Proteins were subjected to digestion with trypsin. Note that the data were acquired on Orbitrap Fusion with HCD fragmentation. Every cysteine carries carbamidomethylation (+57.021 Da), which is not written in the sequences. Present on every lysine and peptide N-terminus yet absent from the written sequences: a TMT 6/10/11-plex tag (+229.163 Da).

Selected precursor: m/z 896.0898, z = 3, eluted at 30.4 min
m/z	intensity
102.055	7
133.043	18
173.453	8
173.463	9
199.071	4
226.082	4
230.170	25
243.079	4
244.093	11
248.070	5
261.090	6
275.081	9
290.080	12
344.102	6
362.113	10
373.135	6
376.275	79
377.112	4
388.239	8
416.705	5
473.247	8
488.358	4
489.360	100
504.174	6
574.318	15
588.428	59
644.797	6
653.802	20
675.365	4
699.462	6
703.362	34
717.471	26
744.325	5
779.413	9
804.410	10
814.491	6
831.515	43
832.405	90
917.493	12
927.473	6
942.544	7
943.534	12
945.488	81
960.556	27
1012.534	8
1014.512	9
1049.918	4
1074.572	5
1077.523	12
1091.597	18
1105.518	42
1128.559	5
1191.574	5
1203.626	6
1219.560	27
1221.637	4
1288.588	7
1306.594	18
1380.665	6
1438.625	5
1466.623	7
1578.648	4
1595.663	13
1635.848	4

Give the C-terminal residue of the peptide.
Lysine, written K.

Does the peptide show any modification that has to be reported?
No, nothing to report.

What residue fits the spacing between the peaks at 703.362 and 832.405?
The interval measures 129.043 and matches glutamate (E), residue mass 129.043.

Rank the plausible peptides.
GTWEELCNSCEMENEVLK, high, 99%

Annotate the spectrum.
102.06 imm(E); 133.04 imm(C(cam)); 226.08 int(EN-H2O); 230.17 tag ion; 243.08 int(EM-H2O); 244.09 int(EN); 248.07 int(SC); 261.09 int(EM); 275.08 int(CN); 290.08 int(CE); 344.10 int(CNS-H2O); 362.11 int(CNS); 373.14 int(ENE); 376.28 y1; 377.11 int(SCE); 388.24 b2; 489.36 y2; 504.17 int(EMEN); 574.32 b3; 588.43 y3; 675.37 a4; 699.46 y4-H2O; 703.36 b4; 717.47 y4; 804.41 a5; 814.49 y5-NH3; 831.52 y5; 832.41 b5; 917.49 a6; 927.47 b6-H2O; 942.54 y6-H2O; 943.53 y6-NH3; 945.49 b6; 960.56 y6; 1074.57 y7-NH3; 1077.52 a7; 1091.60 y7; 1105.52 b7; 1219.56 b8; 1288.59 b9-H2O; 1306.59 b9; 1380.67 y9; 1438.63 a10; 1466.62 b10; 1578.65 b11-NH3; 1595.66 b11

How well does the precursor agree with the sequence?
The m/z should be 896.0903 in theory, so the error is -0.5 ppm.

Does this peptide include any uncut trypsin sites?
There are none.

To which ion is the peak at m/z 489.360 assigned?
The peak at m/z 489.360 belongs to y2, i.e. the last 2 residues (LK), charge 1+.

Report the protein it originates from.
Fatty acid CoA ligase Acsl3 (ACSL3, O95573), residues 643 to 660.